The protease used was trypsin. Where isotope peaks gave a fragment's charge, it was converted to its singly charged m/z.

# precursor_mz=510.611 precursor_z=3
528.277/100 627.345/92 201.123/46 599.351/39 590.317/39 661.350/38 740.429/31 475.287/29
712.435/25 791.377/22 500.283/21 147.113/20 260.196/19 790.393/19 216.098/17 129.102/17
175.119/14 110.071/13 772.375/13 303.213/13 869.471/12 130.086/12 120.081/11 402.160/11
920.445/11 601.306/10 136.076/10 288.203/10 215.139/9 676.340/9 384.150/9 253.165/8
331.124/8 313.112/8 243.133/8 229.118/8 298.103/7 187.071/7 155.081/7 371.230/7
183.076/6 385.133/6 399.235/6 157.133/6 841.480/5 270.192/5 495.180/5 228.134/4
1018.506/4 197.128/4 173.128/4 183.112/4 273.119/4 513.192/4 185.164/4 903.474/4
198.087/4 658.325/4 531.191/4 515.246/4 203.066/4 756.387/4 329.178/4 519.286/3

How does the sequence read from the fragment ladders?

The precursor, m/z 510.611 with charge state 3+, has neutral mass 1528.811 Da.

y series, read from the C-terminus, beginning at water plus a proton (19.018):
y1 147.113: +128.095 = K
y2 260.196: +113.083 = L/I
y4 475.287: +215.091 = a mass that would fit N + T, or Q + S
y5 590.317: +115.030 = D
y6 661.350: +71.033 = A
y7 790.393: +129.043 = E
y8 903.474: +113.081 = L/I
From the last y ion to the intact peptide (MH+): 626.34 = residues not identified by this step

b series read N-terminus first; origin at a proton (1.007):
b2 270.192: +269.185 = a mass that would fit L/I + R
b3 399.235: +129.043 = E
b4 528.277: +129.042 = E
b5 627.345: +99.068 = V
b6 740.429: +113.084 = L/I
b7 869.471: +129.042 = E

Sequence with mass gaps: [269.185]EEVLEAD[215.091]LK. Leu and Ile weigh the same, so both are written L.

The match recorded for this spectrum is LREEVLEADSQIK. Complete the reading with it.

LR accounts for the 269.185 gap (calc. 269.185).
SQ accounts for the 215.091 gap (calc. 215.091).
Whole peptide: calculated 1528.810 Da, measured 1528.811.

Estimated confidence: 99%
Ions assigned: y1-H2O 129.102, y1-NH3 130.086, y1 147.113, int(AD) 187.071, int(SQ-H2O) 198.087, int(EV-CO) 201.123, int(DS) 203.066, int(LE-CO) 215.139, int(SQ) 216.098, int(EV) 229.118, int(LE) 243.133, b2-NH3 253.165, y2 260.196, b2 270.192, int(DSQ-H2O) 313.112, int(DSQ) 331.124, y3-NH3 371.230, b3 399.235, int(ADSQ) 402.160, y4 475.287, a4 500.283, b4 528.277, y5 590.317, a5 599.351, b5 627.345, y6 661.350, a6 712.435, b6 740.429, y7-H2O 772.375, y7 790.393, a7 841.480, b7 869.471, y8 903.474